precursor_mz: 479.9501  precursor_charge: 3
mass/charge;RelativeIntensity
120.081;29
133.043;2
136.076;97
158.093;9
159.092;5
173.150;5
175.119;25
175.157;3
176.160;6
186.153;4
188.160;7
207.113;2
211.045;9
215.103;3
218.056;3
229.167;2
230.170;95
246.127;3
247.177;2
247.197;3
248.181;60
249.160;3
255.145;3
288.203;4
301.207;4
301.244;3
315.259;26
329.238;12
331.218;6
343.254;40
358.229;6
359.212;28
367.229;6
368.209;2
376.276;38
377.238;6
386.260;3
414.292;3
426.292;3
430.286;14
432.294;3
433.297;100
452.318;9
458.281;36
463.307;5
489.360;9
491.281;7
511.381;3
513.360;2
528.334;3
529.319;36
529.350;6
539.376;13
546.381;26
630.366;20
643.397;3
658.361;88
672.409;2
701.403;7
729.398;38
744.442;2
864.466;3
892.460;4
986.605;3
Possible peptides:
- [+229.1629]-EVAEAYLGK[+229.1629] (0.99)
PTMs: a TMT 6/10/11-plex tag on the N-terminus and a TMT 6/10/11-plex tag on K9; Mass error: +0.3 ppm; Bonds covered: 8 of 8; Measured neutral mass: 1436.828 Da; Stretches of unproven order: none
Annotation:
Imm-Y 136.08
whole tag 230.17
a1 331.22
b1 359.21
y1 376.28
a2 430.29
y2 433.30
b2 458.28
b3 529.32
y3-NH3 529.35
y3 546.38
a4 630.37
b4 658.36
a5 701.40
b5 729.40
a6 864.47
b6 892.46

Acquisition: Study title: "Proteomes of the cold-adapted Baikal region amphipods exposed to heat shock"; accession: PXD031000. Sample conditions: organism: Eulimnogammarus verrucosus; material: whole body; mixed conditions: heat shock (24.6 °C, 24 h), control 6 °C before and after exposition, pooled reference. Cleavage enzyme: trypsin. For these measurements the instrument was Q Exactive. The peak lists were processed by MaxQuant, which moves fragments of known charge to their 1+ m/z.